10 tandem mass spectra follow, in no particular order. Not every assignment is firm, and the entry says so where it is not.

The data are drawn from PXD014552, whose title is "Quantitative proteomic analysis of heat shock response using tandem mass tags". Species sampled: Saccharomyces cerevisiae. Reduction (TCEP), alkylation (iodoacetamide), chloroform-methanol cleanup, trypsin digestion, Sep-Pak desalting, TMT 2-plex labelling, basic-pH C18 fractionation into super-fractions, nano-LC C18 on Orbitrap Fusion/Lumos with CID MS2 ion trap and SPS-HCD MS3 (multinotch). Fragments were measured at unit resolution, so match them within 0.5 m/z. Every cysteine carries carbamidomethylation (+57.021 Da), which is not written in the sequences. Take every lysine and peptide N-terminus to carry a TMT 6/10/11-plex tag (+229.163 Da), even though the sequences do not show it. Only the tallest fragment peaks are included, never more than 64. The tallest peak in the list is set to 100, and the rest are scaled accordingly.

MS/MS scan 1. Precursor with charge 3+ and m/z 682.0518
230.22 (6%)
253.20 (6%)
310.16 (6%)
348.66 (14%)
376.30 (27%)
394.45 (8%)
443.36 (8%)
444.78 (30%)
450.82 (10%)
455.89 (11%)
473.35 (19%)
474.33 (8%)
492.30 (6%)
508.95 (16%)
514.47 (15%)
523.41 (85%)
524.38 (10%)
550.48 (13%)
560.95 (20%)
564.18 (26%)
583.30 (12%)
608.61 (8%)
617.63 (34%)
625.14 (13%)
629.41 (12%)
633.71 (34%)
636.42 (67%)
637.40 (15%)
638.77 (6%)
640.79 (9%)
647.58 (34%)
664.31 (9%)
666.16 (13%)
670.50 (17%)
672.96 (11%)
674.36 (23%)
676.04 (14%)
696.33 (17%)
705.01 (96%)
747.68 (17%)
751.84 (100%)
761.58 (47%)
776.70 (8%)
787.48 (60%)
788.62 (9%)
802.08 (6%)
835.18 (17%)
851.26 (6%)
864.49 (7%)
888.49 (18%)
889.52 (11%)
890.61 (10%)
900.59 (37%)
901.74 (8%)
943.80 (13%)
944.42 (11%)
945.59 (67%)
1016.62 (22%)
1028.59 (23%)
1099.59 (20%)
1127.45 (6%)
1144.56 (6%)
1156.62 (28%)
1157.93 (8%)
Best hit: NVACIIQAGHDIFK - 0.99
Assignments: 376.30 [y(1)]; 443.36 [b(2)]; 444.78 [y(5) 2+]; 473.35 [y(6) 2+]; 508.95 [y(7) 2+]; 523.41 [y(2)]; 524.38 [y(2) isotope]; 550.48 [b(8) 2+]; 629.41 [y(9) 2+]; 636.42 [y(3)]; 637.40 [y(3) isotope]; 647.58 [b(10) 2+]; 674.36 [b(4)]; 676.04 [prec-H2O 3+]; 705.01 [b(11) 2+]; 761.58 [b(12) 2+]; 787.48 [b(5)]; 788.62 [b(5) isotope]; 835.18 [b(13) 2+]; 851.26 [y(13) 2+]; 888.49 [y(5)]; 889.52 [y(5) isotope]; 900.59 [b(6)]; 901.74 [b(6) isotope]; 945.59 [y(6)]; 1016.62 [y(7)]; 1028.59 [b(7)]; 1099.59 [b(8)]; 1144.56 [y(8)]; 1156.62 [b(9)]

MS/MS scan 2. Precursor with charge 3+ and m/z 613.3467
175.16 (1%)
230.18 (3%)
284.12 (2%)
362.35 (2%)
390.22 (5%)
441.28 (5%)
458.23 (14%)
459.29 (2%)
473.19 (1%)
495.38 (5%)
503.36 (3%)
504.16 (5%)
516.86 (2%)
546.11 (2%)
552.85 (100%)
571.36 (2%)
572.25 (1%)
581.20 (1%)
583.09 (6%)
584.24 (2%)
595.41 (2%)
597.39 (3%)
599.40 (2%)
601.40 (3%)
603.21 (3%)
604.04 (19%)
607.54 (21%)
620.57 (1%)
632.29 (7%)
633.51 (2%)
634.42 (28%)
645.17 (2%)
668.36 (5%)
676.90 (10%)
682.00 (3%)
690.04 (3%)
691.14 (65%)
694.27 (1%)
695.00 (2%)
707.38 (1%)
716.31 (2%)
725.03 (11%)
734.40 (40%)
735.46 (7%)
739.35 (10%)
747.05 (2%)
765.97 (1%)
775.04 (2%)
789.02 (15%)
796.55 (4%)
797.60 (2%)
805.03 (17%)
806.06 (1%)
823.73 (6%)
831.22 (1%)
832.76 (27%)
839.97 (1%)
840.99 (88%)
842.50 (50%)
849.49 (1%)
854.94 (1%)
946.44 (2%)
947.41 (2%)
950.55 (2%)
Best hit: CLEKDYIPVSR - 0.99
Assignments: 390.22 [b(1)]; 441.28 [y(4)-NH3]; 458.23 [y(4)]; 459.29 [y(4) isotope]; 495.38 [b(4) 2+]; 503.36 [b(2)]; 552.85 [b(5) 2+]; 571.36 [y(5)]; 604.04 [y(8) 2+]; 607.54 [prec-H2O 3+]; 632.29 [b(3)]; 634.42 [b(6) 2+]; 668.36 [y(9) 2+]; 682.00 [b(7)-H2O 2+]; 691.14 [b(7) 2+]; 725.03 [y(10) 2+]; 734.40 [y(6)]; 735.46 [y(6) isotope]; 739.35 [b(8) 2+]; 789.02 [b(9) 2+]; 832.76 [b(10) 2+]

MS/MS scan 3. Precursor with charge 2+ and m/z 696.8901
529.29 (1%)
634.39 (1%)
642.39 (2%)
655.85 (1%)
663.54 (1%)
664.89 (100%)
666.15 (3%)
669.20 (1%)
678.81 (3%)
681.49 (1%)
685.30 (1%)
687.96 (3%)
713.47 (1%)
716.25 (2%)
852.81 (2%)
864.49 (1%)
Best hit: unassigned

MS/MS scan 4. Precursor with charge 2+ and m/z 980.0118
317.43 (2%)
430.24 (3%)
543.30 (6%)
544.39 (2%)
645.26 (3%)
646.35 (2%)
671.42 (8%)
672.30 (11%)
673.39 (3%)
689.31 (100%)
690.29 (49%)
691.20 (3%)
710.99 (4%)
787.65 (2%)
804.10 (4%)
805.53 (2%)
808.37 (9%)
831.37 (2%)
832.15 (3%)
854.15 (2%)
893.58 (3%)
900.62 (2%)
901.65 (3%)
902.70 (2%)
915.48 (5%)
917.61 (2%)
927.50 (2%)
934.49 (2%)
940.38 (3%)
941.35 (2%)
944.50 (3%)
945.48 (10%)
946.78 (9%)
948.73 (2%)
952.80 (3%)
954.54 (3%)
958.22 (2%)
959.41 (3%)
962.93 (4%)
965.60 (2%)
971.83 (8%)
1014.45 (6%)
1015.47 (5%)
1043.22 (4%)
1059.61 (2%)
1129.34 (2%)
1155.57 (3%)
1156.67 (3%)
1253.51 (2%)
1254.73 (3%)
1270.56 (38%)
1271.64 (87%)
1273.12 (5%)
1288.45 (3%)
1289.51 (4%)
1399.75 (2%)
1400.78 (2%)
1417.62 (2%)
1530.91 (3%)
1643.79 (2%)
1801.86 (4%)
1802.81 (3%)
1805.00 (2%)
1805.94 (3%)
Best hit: SILQCNPLDPTNTTR - 0.99
Assignments: 430.24 [b(2)]; 543.30 [b(3)]; 544.39 [b(3) isotope]; 671.42 [b(4)]; 672.30 [y(6)-NH3]; 673.39 [y(6)-NH3 isotope]; 689.31 [y(6)]; 690.29 [y(6) isotope]; 831.37 [b(5)]; 927.50 [b(6)-H2O]; 945.48 [b(6)]; 971.83 [prec-NH3 2+]; 1014.45 [y(9)]; 1015.47 [y(9) isotope]; 1155.57 [b(8)]; 1253.51 [b(9)-NH3]; 1270.56 [b(9)]; 1288.45 [y(11)]

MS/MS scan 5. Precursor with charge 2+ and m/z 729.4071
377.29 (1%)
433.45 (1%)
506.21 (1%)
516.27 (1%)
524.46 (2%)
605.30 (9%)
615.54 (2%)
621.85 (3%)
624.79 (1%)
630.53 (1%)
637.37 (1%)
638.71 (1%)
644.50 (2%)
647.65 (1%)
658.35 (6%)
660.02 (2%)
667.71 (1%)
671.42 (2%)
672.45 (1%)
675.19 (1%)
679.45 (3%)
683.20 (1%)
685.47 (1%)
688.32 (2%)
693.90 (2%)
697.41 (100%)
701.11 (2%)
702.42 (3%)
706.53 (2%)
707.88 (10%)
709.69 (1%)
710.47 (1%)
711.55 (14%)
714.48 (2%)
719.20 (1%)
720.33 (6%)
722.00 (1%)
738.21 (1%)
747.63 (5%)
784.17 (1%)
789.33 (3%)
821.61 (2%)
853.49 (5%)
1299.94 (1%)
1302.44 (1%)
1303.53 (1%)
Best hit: none found

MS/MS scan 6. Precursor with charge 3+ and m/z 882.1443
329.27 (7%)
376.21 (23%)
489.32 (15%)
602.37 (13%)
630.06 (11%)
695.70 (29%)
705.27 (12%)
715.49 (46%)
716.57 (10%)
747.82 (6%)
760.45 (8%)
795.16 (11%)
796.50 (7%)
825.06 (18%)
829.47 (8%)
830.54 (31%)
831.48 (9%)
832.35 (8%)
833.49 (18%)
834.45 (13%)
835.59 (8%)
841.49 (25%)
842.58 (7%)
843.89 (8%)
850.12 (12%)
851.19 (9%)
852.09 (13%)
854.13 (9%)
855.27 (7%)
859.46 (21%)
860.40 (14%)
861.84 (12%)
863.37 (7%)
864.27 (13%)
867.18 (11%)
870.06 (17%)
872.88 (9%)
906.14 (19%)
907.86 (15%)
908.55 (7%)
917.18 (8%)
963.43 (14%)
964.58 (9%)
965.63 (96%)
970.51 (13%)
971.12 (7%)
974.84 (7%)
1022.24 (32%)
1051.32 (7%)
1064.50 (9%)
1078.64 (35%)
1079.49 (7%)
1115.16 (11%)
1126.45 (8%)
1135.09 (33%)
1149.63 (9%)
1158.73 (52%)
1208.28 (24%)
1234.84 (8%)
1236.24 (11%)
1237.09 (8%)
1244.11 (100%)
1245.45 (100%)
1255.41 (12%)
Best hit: VSCEEEYEMAKDLLLK - 0.99
Assignments: 329.27 [b(1)]; 376.21 [y(1)]; 489.32 [y(2)]; 602.37 [y(3)]; 630.06 [y(7) 2+]; 695.70 [y(8) 2+]; 705.27 [b(4)]; 715.49 [y(4)]; 716.57 [y(4) isotope]; 760.45 [y(9) 2+]; 830.54 [y(5)]; 831.48 [y(5) isotope]; 841.49 [y(10) 2+]; 906.14 [y(11) 2+]; 907.86 [b(11) 2+]; 963.43 [b(6)]; 964.58 [b(6) isotope]; 965.63 [b(12) 2+]; 970.51 [y(12) 2+]; 1022.24 [b(13) 2+]; 1078.64 [b(14) 2+]; 1115.16 [y(14) 2+]; 1126.45 [b(7)]; 1135.09 [b(15) 2+]; 1149.63 [y(15)-H2O 2+]; 1158.73 [y(15) 2+]; 1255.41 [b(8)]

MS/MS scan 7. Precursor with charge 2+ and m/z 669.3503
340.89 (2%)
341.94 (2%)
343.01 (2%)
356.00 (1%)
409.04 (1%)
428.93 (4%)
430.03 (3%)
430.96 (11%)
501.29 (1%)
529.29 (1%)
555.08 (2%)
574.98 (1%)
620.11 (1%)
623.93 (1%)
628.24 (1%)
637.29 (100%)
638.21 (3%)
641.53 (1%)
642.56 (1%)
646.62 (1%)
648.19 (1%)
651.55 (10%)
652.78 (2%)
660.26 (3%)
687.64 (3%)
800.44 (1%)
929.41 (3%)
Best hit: unknown

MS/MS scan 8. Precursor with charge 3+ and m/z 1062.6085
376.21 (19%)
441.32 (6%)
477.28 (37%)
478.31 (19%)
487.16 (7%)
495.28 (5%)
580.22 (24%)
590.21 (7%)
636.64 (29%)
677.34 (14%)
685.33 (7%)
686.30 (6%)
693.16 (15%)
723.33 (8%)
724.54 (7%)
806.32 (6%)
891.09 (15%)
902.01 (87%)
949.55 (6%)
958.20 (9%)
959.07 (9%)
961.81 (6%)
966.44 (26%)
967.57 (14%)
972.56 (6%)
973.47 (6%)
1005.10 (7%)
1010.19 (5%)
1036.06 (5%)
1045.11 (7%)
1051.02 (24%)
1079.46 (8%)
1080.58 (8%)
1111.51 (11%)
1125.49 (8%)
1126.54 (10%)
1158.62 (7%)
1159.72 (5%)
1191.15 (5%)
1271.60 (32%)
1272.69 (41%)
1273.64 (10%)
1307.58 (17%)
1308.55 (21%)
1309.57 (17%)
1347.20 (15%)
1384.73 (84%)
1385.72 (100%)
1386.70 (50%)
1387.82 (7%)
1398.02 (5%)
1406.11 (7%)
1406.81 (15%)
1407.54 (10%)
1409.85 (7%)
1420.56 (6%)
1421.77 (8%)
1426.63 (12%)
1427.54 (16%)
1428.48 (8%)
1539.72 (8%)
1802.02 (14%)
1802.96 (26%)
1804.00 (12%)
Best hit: ITQISSIDAIIPGQIVDLLCESITK - 0.99
Assignments: 376.21 [y(1)]; 477.28 [y(2)]; 590.21 [y(3)]; 677.34 [y(4)]; 685.33 [b(4)]; 806.32 [y(5)]; 958.20 [y(15) 2+]; 966.44 [y(6)]; 967.57 [y(6) isotope]; 972.56 [b(7)]; 1045.11 [b(18)-H2O 2+]; 1079.46 [y(7)]; 1158.62 [b(9)]; 1159.72 [b(9) isotope]; 1191.15 [b(20) 2+]; 1271.60 [b(10)]; 1307.58 [y(9) or y(22) 2+]; 1384.73 [b(11)]; 1406.81 [y(10)]; 1802.02 [y(14)]

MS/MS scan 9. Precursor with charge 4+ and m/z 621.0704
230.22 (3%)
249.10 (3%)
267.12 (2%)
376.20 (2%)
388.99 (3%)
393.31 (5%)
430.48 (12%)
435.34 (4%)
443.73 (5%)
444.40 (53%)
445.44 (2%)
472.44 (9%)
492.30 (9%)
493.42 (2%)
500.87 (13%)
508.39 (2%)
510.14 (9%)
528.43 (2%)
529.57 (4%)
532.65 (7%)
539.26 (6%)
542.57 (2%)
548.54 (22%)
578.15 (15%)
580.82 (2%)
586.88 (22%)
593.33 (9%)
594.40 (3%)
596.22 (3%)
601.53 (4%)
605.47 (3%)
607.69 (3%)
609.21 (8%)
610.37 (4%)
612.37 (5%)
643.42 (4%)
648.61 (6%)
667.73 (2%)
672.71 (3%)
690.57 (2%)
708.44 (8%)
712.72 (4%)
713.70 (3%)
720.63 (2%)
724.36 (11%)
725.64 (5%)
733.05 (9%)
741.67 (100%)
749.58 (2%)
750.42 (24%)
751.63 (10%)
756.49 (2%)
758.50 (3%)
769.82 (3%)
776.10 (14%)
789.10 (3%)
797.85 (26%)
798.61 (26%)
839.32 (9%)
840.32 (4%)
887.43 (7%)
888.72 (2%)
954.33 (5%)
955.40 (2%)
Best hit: YVEEHIGKIDDNAGCFR - 0.99
Assignments: 393.31 [b(1)]; 444.40 [b(5) 2+]; 472.44 [b(8) 3+]; 492.30 [b(2)]; 493.42 [b(2) isotope]; 500.87 [b(6) 2+]; 510.14 [b(9) 3+]; 539.26 [y(4)]; 548.54 [b(10) 3+]; 578.15 [y(13) 3+]; 586.88 [b(11) 3+]; 593.33 [a(3)]; 724.36 [y(6)]; 741.67 [y(11) 2+]; 750.42 [b(4)]; 797.85 [y(12) 2+]; 839.32 [y(7)]; 840.32 [y(7) isotope]; 887.43 [b(5)]; 954.33 [y(8)]; 955.40 [y(8) isotope]

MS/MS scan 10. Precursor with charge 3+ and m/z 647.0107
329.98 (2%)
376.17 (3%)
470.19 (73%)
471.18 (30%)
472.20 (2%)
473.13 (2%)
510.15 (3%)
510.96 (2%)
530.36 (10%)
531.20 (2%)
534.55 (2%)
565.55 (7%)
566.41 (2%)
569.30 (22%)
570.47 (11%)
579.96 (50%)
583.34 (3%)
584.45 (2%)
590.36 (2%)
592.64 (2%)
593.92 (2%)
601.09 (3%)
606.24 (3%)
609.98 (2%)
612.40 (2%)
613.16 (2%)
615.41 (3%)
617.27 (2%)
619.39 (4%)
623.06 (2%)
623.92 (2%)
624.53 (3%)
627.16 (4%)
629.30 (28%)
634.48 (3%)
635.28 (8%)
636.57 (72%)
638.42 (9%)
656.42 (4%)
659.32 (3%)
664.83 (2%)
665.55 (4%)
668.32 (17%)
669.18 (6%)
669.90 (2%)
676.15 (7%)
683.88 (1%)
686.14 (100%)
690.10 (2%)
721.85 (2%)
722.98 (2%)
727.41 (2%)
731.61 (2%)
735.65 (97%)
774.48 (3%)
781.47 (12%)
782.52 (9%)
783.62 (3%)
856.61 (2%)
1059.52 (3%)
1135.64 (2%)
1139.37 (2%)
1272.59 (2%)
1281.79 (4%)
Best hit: no confident match